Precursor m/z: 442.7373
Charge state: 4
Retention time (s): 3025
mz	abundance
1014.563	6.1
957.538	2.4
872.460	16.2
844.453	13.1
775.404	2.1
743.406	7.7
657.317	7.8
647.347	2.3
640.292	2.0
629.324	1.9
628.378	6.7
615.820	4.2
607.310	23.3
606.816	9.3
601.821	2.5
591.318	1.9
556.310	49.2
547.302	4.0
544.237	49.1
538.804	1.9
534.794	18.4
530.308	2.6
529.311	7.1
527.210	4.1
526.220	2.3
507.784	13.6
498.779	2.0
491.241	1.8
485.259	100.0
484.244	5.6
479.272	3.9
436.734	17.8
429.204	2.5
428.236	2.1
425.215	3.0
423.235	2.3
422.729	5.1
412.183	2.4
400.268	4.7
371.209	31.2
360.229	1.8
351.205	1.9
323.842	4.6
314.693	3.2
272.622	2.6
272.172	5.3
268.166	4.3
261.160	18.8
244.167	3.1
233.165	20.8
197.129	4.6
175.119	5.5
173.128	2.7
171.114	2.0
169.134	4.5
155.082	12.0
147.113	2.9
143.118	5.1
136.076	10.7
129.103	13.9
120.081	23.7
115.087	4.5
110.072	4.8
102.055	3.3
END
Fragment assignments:
  485.259 y13+++
  556.310 y10++
  544.237 b5+
  371.209 y10+++
  507.784 y9++
  844.453 y7+
  155.082 internal PG
  657.317 b6+
  743.406 y6+
  529.311 y4+
  628.378 y5+
  1014.563 y9+
  484.244 internal PGLTD
  175.119 y1+
  272.172 y2+
  143.118 internal GL-CO
  422.729 y7++
  400.268 y3+
  268.166 internal LPG
  527.210 b5-NH3+
  547.302 y10-H2O++
  479.272 y8++
  102.055 E immonium
  314.693 y5++
  272.622 b5++
  957.538 y8+
  412.183 b4-NH3+
  640.292 b6-NH3+
  171.114 internal GL
  498.779 y9-H2O++
  629.324 a6+
Interpretation: KGENDLPGLTDVEKPR
Confidence: confident, 99%
Mods: none
Calculated monoisotopic mass: 1766.9163 Da
Mass error: +2.2 ppm
Bond coverage: 12 of 15
Stretches of unproven order: K1-E3, N4-D5
Likely also present: FLVPPQESQKR, charge 3, m/z 443.58; its peaks: b2+ 261.160, b3+ 360.229, y5+ 647.347, y6+ 775.404, y7+ 872.460

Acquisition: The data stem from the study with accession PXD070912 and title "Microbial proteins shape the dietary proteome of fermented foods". Conditions of this sample: material: tempeh; extract: SDS lysate, S-Trap tryptic peptides. Peptides were generated by digestion with trypsin. The instrument was Orbitrap Exploris 480, and the fragmentation method was HCD.